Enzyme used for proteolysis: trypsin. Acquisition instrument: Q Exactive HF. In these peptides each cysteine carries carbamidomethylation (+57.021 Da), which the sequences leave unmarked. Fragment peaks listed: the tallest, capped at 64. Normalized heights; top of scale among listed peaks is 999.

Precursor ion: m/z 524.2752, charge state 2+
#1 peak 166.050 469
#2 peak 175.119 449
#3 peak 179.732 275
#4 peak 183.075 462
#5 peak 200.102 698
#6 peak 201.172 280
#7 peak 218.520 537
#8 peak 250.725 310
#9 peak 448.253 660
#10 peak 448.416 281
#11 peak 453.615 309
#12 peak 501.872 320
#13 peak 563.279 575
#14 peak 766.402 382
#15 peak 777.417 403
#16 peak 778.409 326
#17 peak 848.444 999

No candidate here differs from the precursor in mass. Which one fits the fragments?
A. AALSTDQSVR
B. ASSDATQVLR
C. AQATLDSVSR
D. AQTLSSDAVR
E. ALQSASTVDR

It's C: AQATLDSVSR. A count of matched b and y ions gives 1 for A, 1 for B, 6 for C, 3 for D and 1 for E.

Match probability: 99%
Ions assigned: y1 175.119, b2-NH3 183.075, b2 200.102, y4 448.253, y5 563.279, y7 777.417, y8 848.444